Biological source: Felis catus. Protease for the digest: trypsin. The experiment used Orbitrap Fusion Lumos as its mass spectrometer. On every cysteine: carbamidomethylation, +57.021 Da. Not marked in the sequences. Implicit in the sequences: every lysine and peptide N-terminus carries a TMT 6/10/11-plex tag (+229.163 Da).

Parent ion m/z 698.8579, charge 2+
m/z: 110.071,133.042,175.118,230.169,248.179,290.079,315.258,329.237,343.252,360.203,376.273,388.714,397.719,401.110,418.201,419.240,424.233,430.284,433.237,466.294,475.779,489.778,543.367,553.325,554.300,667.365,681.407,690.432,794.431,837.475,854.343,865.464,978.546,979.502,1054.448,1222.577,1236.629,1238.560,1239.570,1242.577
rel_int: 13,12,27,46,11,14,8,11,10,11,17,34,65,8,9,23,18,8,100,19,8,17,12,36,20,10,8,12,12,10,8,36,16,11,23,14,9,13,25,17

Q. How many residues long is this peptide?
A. Residue count: 9.

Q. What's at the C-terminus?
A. Arginine (R)

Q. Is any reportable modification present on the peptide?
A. The answer is no.

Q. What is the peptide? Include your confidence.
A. LSIFCEQDR, probability 99%

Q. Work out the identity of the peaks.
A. 133.042 imm. C(cam) | 175.118 y1 | 230.169 intact tag | 315.258 a1 | 343.252 b1 | 418.201 y3 | 430.284 b2 | 543.367 b3 | 690.432 b4 | 854.343 y6 | 979.502 b6 | 1054.448 y8 | 1222.577 b8